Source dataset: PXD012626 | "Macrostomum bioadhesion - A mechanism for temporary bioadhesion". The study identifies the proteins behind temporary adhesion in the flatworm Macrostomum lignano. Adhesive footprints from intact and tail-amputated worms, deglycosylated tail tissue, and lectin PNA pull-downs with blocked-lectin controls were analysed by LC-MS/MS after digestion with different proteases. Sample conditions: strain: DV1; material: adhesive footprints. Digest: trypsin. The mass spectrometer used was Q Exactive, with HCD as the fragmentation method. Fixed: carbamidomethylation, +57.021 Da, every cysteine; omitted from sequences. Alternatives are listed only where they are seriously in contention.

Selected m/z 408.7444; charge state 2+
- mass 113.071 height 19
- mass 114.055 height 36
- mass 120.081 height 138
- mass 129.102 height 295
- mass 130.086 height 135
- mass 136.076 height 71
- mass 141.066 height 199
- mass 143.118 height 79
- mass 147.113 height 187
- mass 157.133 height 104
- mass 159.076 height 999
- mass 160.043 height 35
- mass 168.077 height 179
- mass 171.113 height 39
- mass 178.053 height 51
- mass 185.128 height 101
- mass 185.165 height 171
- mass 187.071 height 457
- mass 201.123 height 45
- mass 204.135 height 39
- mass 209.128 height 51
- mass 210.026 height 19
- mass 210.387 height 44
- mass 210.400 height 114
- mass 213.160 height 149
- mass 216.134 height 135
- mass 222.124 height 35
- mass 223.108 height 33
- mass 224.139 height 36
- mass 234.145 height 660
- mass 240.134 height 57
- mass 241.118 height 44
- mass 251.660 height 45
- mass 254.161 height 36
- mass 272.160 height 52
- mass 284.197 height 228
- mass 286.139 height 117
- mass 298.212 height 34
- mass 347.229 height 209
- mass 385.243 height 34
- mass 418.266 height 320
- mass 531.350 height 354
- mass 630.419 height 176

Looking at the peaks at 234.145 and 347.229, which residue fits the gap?
Measured gap 113.084 versus residue mass 113.084: a match to leucine or isoleucine (L/I).

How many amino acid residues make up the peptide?
Residues: 8.

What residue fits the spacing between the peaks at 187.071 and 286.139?
The two peaks differ by 99.068; this matches valine (V), residue mass 99.068.

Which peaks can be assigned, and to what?
a(2) (159.076), y(2) (234.145), b(2) (187.071), y(5) (531.350), y(4) (418.266), y(1)-H2O (129.102), internal-AVL (284.197), y(3) (347.229), y(1) (147.113), y(6) (630.419), internal-VL-CO (185.165), internal-VL (213.160), y(2)-H2O (216.134), y(1)-NH3 (130.086), b(3) (286.139), internal-LA-CO (157.133), internal-LA (185.128), internal-AV-CO (143.118), internal-AIS (272.160), y(4)-NH3^2 (201.123), internal-AV (171.113), internal-LAIS (385.243), internal-LAI (298.212)

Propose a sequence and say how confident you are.
DAVLAISK - 99%

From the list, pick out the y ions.
y1, y2, y3, y4, y5 and y6.

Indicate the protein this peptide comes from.
VWFA domain-containing protein (A0A1I8G8D6), residues 2443 to 2450 (shared; other genes: 1).

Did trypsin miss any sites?
None present.

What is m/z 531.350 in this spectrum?
m/z 531.350 is identified as y(5), representing the last 5 residues (LAISK), charge 1+.